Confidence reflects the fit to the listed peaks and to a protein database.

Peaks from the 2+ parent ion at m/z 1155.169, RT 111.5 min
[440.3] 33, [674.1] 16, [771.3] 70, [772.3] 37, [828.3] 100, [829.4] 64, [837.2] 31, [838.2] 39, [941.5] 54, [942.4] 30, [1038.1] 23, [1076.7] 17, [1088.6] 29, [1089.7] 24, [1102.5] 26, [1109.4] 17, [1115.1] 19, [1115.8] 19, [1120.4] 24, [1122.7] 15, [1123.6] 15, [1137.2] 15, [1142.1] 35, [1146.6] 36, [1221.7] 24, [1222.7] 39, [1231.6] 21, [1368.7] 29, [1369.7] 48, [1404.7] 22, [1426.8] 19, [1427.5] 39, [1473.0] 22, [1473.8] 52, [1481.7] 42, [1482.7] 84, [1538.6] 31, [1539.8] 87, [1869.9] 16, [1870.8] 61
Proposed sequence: (tmt)-PLPQGDVTALFLGPPGSGK(tmt) 90%
Modified residues: a TMT 6/10/11-plex tag on the N-terminus and a TMT 6/10/11-plex tag on K19 | Elemental formula: C101[13C]8H175N23[15N]2O29 | Matched intensity: 46% | Bond coverage: 7 of 18 | Protein match: Immunity-related GTPase family Q protein (Irgq, Q8VIM9) | Measured neutral mass: 2308.323 Da
Fragment annotation: y7 (828.3); y6 (771.3); y7 iso1 (829.4); y8 (941.5); b12 (1481.7); y6 iso1 (772.3); b2 (440.3); b6 (837.2); b13 (1538.6); y8 iso1 (942.4); b11 (1368.7); y9 (1088.6); y9 iso1 (1089.7); b10 (1221.7); y13 (1473.0); y5 (674.1); y17 (1869.9)

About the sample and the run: Sample species: Mus musculus. Protease for the digest: trypsin. How were the ions fragmented? By CID. Fragment tolerance: 0.5 m/z.